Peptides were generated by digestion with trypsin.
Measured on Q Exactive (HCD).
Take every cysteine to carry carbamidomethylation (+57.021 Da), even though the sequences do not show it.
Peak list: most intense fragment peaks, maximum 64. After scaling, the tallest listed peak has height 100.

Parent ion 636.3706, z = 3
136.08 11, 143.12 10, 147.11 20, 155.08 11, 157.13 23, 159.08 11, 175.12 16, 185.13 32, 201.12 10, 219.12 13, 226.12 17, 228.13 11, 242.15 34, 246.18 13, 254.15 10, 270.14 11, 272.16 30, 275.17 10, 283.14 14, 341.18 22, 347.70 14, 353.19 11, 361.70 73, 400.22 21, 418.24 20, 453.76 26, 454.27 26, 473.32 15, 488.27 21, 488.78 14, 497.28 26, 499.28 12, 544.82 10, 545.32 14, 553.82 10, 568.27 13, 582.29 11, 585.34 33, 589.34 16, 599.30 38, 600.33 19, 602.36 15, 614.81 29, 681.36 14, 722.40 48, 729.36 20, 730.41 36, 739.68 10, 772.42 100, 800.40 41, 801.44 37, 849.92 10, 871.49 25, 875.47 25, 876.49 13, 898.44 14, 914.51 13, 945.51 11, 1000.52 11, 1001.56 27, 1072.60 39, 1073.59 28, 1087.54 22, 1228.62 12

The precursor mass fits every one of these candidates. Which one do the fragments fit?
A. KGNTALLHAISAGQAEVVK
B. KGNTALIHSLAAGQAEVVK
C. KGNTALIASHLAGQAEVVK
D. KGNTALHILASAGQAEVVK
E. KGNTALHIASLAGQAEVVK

Option E, KGNTALHIASLAGQAEVVK.

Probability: 99%
Peaks accounted for: 147.11 = y1, 246.18 = y2, 730.41 = y7, 801.44 = y8, 1001.56 = y10, 1072.60 = y11, 585.34 = b6, 722.40 = b7, 361.70 = b7(2+), 418.24 = b8(2+), 453.76 = b9(2+), 497.28 = b10(2+), 553.82 = b11(2+), 589.34 = b12(2+), 283.14 = b3-NH3, 353.19 = b7-NH3(2+), 488.27 = b10-H2O(2+), 544.82 = b11-H2O(2+), 242.15 = int LAG, 254.15 = int IAS-H2O, 272.16 = int IAS, 400.22 = int NTAL, 454.27 = b9(2+)+i